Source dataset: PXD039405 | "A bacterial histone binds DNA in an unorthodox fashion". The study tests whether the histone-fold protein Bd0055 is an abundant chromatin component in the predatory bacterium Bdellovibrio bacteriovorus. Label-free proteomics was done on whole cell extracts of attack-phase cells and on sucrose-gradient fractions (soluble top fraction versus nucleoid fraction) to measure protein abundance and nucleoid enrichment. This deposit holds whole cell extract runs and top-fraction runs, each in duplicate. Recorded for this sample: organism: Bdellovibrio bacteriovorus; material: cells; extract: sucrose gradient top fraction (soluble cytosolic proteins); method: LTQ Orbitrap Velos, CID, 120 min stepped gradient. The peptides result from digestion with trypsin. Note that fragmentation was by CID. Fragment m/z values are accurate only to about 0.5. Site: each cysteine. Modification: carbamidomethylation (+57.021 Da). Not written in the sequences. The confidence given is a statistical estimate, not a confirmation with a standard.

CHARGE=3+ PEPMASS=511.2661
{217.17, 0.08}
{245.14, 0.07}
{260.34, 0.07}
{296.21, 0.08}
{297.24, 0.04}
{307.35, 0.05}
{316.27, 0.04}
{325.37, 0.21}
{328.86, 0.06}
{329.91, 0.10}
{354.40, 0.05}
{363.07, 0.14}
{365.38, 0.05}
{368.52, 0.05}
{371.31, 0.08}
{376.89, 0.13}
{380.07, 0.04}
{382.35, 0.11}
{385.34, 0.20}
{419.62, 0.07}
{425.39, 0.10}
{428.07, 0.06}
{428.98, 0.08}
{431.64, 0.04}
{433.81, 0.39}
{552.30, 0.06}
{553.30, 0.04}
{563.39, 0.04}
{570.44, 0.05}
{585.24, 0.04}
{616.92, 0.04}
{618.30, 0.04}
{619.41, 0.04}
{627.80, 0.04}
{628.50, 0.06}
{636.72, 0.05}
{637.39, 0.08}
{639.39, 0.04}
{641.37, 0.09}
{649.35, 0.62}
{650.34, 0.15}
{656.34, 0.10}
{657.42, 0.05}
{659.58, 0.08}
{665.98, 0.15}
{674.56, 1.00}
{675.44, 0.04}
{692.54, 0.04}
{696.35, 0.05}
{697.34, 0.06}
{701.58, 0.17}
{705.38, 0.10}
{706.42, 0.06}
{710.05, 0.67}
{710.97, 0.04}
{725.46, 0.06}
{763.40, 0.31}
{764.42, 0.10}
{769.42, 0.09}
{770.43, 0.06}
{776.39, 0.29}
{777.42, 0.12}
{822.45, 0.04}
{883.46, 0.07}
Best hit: IADRNAQNPYELK (confidence 99%)
Modifications: none | Formula: C66H106N20O22 | Calculated mass: 1530.7791 Da | Precursor mass error: -1.7 ppm | Bond coverage: 8 of 12 | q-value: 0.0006 | Protein match: Oligopeptidase B (B9G79_03490, A0A1Z3N5E9) | Residues: 359-371 | Order not shown by the fragments: R4-N5, P9-E11, L12-K13
Assigned peaks: 260.34 = y2; 325.37 = y5++; 382.35 = y6++; 385.34 = b7++; 570.44 = b5; 616.92 = y10++; 641.37 = b6; 649.35 = y5; 650.34 = y5 13C; 674.56 = y11++; 710.05 = y12++; 763.40 = y6; 764.42 = y6 13C; 769.42 = b7; 883.46 = b8